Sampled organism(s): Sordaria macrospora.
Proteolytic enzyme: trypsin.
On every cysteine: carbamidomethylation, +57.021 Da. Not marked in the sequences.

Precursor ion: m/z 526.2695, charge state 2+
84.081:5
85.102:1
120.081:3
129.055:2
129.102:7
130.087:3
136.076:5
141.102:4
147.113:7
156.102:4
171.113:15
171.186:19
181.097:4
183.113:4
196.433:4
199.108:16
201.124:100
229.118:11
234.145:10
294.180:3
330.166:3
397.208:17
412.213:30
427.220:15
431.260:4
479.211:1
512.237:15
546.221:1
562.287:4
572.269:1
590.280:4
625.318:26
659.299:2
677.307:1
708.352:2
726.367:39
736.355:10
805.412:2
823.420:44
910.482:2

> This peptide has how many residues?
The peptide has 9 residues.

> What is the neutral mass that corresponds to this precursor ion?
Evaluating 2 × (m/z − 1.00728) gives 1050.524 Da.

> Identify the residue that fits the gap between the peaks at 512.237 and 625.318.
Here the gap is 113.081, a match for leucine or isoleucine (L/I) with its residue mass of 113.084.

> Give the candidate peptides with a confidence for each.
DIPTIDYSK (very high)

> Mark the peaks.
a2+: 201.124
y7+: 823.420
y6+: 726.367
y7++: 412.213
y5+: 625.318
y3+: 397.208
internal PT: 199.108
b4+: 427.220
internal PT-CO: 171.113
y4+: 512.237
b2+: 229.118
y2+: 234.145
y1+: 147.113
y1-H2O+: 129.102
Imm-K-NH3: 84.081
Imm-Y: 136.076
internal PTIDY: 590.280
internal PT-H2O: 181.097
y1-NH3+: 130.087
internal TID: 330.166
y7-H2O+: 805.412
y6-H2O+: 708.352
internal IDYS: 479.211